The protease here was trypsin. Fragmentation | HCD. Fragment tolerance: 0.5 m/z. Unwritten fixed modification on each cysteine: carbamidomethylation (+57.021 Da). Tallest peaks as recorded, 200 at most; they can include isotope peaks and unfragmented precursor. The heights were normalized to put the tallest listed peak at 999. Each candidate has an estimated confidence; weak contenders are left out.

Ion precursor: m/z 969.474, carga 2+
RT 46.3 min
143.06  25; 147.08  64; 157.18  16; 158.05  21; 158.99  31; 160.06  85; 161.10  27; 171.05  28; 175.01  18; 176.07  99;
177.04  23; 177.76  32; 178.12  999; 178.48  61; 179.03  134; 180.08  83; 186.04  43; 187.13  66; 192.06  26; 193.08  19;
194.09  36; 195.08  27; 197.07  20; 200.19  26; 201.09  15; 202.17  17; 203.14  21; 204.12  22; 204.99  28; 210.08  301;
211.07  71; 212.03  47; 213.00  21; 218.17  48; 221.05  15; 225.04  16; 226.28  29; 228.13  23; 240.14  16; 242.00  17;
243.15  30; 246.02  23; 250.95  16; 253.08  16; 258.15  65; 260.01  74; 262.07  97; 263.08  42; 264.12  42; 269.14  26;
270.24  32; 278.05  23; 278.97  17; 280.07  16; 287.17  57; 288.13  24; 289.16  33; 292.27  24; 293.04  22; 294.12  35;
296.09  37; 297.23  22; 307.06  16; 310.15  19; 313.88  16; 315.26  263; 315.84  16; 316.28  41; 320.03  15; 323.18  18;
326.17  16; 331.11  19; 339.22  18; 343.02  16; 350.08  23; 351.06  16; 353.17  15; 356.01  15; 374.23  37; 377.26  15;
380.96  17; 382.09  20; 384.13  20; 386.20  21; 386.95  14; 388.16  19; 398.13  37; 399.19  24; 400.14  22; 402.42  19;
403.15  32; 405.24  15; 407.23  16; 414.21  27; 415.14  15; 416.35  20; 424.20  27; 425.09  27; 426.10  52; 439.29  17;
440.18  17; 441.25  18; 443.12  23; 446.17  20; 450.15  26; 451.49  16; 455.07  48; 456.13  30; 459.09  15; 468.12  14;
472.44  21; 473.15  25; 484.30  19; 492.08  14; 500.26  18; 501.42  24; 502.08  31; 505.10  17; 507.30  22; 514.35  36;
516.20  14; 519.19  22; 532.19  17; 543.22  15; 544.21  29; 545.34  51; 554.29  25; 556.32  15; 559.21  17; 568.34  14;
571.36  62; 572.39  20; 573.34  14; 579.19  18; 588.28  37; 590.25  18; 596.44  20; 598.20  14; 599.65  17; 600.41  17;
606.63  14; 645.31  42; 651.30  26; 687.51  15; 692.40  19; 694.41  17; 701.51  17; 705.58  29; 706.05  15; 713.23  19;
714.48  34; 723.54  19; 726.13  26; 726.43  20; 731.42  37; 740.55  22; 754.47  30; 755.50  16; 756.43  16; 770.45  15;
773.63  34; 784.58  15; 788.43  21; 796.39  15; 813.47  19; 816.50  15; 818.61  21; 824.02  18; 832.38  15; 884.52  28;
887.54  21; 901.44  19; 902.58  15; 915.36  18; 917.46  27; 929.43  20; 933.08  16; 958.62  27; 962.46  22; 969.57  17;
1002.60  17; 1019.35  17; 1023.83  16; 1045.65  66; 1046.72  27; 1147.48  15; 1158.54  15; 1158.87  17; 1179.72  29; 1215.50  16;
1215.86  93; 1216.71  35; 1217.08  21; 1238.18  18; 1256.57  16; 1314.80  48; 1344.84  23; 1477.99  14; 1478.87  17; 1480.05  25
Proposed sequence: SSTGQYVGLSANQCAVPAK [fairly high, 90%]
Calculated monoisotopic mass: 1936.9313 Da; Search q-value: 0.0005; Termini: one end was not made by the enzyme
Assigned peaks:
200.19	y2-H2O
218.17	y2
258.15	b3-H2O
315.26	y3 or b4-H2O
414.21	y4
645.31	y6
773.63	y7
887.54	y8
958.62	y9
962.46	b10-H2O
1045.65	y10
1046.72	y10 isotope
1215.86	y12
1216.71	y12 isotope
1314.80	y13